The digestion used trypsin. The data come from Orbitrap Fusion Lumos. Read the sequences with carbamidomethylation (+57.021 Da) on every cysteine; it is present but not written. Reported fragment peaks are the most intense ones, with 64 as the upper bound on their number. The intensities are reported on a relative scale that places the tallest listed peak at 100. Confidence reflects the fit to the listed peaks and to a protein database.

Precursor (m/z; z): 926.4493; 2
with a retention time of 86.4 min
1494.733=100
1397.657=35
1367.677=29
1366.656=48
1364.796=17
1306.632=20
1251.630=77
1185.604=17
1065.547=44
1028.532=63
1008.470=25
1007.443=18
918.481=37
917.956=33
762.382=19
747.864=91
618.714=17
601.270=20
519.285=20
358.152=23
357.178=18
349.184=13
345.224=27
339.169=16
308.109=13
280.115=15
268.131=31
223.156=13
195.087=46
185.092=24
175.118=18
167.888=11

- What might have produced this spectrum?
  HGYKDWFGVQWVSSR
Probability: 99%
Next best: none

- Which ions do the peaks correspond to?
  y1+	175.12
b2+	195.09
y3+	349.18
b3+	358.15
b5+	601.27
y12++	747.86
y6+	762.38
y8+	918.48
y9+	1065.55
y10+	1251.63
y11+	1366.66
y12+	1494.73

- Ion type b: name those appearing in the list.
  b2, b3 and b5.

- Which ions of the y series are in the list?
  y1, y3, y6, y8, y9, y10, y11 and y12.